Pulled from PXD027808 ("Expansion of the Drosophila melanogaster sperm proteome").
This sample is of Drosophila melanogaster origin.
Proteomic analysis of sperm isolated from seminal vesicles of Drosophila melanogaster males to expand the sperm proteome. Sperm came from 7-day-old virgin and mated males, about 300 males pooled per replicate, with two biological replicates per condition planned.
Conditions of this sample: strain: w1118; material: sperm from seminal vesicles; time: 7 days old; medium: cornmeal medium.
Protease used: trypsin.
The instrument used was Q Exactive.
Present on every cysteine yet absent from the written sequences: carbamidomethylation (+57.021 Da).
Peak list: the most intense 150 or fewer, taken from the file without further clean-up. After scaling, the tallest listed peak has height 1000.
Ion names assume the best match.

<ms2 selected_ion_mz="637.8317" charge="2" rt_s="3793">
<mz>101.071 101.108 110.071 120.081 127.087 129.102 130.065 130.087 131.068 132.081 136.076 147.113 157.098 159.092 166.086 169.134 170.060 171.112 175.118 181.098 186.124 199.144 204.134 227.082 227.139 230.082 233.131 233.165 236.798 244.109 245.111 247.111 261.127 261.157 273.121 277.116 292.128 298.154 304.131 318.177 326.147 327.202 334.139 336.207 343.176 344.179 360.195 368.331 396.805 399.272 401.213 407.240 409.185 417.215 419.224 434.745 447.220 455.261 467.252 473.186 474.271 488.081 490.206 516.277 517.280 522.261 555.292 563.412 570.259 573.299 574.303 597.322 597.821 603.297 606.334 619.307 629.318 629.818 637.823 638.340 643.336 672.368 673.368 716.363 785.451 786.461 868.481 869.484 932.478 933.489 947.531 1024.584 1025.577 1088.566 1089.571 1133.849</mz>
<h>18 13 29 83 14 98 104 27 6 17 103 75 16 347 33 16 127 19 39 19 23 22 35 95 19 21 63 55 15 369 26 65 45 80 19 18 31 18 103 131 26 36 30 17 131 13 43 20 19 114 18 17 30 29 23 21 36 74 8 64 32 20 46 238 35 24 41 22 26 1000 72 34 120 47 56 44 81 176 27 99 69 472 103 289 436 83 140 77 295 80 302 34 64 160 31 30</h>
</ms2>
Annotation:
101.108	K immonium
129.102	y1-H2O
130.087	y1-NH3
147.113	y1
157.098	int(GV)
159.092	W immonium
186.124	y2-H2O
204.134	y2
233.131	int(M(+15.99)L-CO)
244.109	b2
245.111	b2+i
247.111	int(VM(+15.99))
261.127	int(M(+15.99)L)
261.157	y3
273.121	int(TGGG)
304.131	int(GVM(+15.99))
318.177	y4
343.176	b3
344.179	b3+i
360.195	int(VM(+15.99)L)
401.213	y5-H2O
417.215	int(GVM(+15.99)L)
419.224	y5
490.206	b4
516.277	y6
517.280	y6+i
555.292	y7-H2O
573.299	y7
574.303	y7+i
603.297	b5
629.318	p-NH3²⁺
672.368	y8
673.368	y8+i
785.451	y9
786.461	y9+i
932.478	y10
933.489	y10+i
1024.584	y12-CH4SO
Leading candidate: WGVM(+15.99)LVGPTGGGK, probability 0.99
PTMs: oxidation on M4
Calculated mass: 1273.6489 Da
Error: -0.0 ppm
Source protein: Dynein heavy chain at 16F (Dhc16F, Q9VWZ3)
Observed mass: 1273.649 Da
Order not fixed by the main ion series: W1-G2